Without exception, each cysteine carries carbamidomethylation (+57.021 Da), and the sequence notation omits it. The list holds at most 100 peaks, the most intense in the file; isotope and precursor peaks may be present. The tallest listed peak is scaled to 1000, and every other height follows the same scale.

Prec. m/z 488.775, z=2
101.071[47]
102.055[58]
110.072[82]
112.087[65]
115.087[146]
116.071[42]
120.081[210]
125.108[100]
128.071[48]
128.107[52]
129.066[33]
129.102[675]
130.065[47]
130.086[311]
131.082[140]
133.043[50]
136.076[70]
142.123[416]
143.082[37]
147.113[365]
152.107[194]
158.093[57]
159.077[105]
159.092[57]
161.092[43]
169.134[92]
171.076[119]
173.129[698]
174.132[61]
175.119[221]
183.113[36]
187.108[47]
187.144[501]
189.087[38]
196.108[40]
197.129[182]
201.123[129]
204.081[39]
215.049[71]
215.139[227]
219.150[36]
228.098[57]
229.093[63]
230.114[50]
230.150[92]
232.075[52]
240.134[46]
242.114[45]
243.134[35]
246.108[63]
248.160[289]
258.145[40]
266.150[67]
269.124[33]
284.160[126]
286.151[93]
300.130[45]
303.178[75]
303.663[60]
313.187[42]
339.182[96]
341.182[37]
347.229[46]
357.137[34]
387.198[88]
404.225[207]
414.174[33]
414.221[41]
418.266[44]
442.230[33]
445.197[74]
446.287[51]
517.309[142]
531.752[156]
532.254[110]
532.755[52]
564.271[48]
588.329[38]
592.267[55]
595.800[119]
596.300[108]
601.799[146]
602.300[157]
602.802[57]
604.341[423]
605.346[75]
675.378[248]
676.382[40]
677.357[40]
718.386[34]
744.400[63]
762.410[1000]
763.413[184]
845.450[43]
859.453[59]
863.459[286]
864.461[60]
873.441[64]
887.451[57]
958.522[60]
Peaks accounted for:
mz,ion
101.07,imm Q
112.09,imm R-NH3
158.09,y1-NH3+
175.12,y1+
187.14,a2+
197.13,b2-H2O+
215.14,b2+
228.10,internal SAS-H2O
246.11,internal SAS
284.16,b3-H2O+
286.15,y2-NH3+
303.18,y2+
387.20,y3-NH3+
404.23,y3+
442.23,b5-H2O+
517.31,y4+
604.34,y5+
605.35,y5+ isotope
675.38,y6+
676.38,y6+ isotope
744.40,y7-H2O+
762.41,y7+
763.41,y7+ isotope
845.45,y8-H2O+
863.46,y8+
864.46,y8+ isotope
ID: LTSASLTQR, probability 99%
Modifications: none
Theoretical neutral mass: 975.5349 Da
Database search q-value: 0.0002
From protein: Glutamyl-tRNA(Gln) amidotransferase subunit A, mitochondrial (Qrsl1, Q9CZN8)
Protein's organism: Mus musculus
Looks chimeric with: ACGRFINNNAVTK/3 at m/z 488.92, with y1+ 147.11, b2+ 232.08, y2+ 248.16, y3+ 347.23, y4+ 418.27, b4+ 445.20, b5+ 592.27

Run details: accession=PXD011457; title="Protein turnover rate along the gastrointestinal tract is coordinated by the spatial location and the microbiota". Sample source (organism): Mus musculus. The digest was prepared with trypsin. Precursor fragmentation: HCD.